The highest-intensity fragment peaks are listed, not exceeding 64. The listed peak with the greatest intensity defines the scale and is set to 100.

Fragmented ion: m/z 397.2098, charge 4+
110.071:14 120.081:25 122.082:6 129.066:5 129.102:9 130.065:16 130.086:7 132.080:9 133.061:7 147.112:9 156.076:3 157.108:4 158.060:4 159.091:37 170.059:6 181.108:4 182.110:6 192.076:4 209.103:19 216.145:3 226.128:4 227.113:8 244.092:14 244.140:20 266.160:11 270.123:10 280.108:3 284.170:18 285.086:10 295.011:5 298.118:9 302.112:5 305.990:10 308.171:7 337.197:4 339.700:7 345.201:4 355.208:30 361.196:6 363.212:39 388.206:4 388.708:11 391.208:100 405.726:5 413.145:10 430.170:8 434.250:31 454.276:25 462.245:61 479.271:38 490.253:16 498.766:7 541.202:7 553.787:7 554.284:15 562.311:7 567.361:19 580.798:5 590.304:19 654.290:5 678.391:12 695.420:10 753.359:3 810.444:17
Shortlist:
- RSFAQWDQLVAHK [99%]
Formula: C72H108N22O19; Calculated mass: 1584.8161 Da; Precursor mass error: -3.8 ppm; Share of listed intensity explained: 76%; Bond coverage: 11 of 12; Organism: Homo sapiens; Precursor neutral mass: 1584.810 Da; Order not fixed by the main ion series: R1-S2
Labelled peaks:
110.071 14 Imm-H
120.081 25 Imm-F
122.082 6 unknown
129.066 5 unknown
129.102 9 y1-H2O
130.065 16 unknown
130.086 7 y1-NH3
132.080 9 unknown
133.061 7 unknown
147.112 9 y1
156.076 3 unknown
157.108 4 unknown
158.060 4 unknown
159.091 37 Imm-W
170.059 6 unknown
181.108 4 internal AH-CO
182.110 6 unknown
192.076 4 unknown
209.103 19 internal AH
216.145 3 a2
226.128 4 b2-H2O
227.113 8 b2-NH3
244.092 14 internal DQ
244.140 20 b2
266.160 11 y2-H2O
270.123 10 unknown
280.108 3 unknown
284.170 18 y2
285.086 10 unknown
295.011 5 unknown
298.118 9 unknown
302.112 5 internal WD
305.990 10 unknown
308.171 7 internal VAH
337.197 4 y3-H2O
339.700 7 y6-NH3^2+
345.201 4 unknown
355.208 30 y3
361.196 6 unknown
363.212 39 a3
388.206 4 unknown
388.708 11 unknown
391.208 100 b3
405.726 5 y7^2+
413.145 10 unknown
430.170 8 internal QWD
434.250 31 a4
454.276 25 y4
462.245 61 b4
479.271 38 unknown
490.253 16 y8-NH3^2+
498.766 7 y8^2+
541.202 7 unknown
553.787 7 y9-H2O^2+
554.284 15 y9-NH3^2+
562.311 7 a5
567.361 19 y5
580.798 5 unknown
590.304 19 b5
654.290 5 unknown
678.391 12 y6-NH3
695.420 10 y6
753.359 3 unknown
810.444 17 y7

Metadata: Sample from Homo sapiens. The experiment used HCD for fragmentation.